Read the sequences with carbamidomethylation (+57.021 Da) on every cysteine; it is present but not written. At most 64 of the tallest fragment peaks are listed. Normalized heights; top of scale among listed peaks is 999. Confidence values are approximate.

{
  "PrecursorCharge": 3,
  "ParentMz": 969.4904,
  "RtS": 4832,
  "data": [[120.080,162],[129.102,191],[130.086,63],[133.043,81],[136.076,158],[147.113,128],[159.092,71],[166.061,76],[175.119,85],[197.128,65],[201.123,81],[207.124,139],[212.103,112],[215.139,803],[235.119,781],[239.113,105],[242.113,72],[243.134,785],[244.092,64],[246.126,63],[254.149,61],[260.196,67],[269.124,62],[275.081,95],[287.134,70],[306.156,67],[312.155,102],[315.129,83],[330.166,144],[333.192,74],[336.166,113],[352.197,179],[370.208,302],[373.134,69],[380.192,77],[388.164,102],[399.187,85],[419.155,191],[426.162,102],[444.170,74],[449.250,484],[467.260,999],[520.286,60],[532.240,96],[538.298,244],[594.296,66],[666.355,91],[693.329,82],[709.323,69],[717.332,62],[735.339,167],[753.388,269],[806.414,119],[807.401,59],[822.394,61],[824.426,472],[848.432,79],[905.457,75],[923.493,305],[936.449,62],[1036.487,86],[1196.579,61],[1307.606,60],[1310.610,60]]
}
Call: IESSSASLANGHTLDLNCLVASQAPHTI, probability 90%
Modified residues: only the fixed ones
Calculated mass: 2905.4240 Da
Bonds covered: 9 of 27
Species: Homo sapiens
Neutral mass: 2905.449 Da
Explained peaks:
467.26  y_4
215.14  a_2
243.13  b_2
235.12  PH internal
449.25  y_4-H2O
824.43  y_8
923.49  y_9
370.21  y_3
753.39  y_7
538.30  y_5
352.20  y_3-H2O
330.17  b_3
207.12  PH-CO internal
806.41  y_8-H2O
336.17  PHT internal
239.11  HT internal
312.16  b_3-H2O
388.16  LNC internal
275.08  NC internal
666.36  y_6
399.19  b_4-H2O
201.12  SL internal
133.04  imm(C(cam))
287.13  ASQ internal
306.16  APH internal
269.12  ASQ-H2O internal
520.29  y_5-H2O
807.40  y_8-NH3

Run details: The sample under study is from Homo sapiens. The sample: clinical group: histologically normal; time: fetal; material: liver; extract: basic reversed-phase peptide fractionation; method: basic reversed-phase fractionation, LTQ Orbitrap Elite; fraction: 25. How were the ions fragmented? By HCD.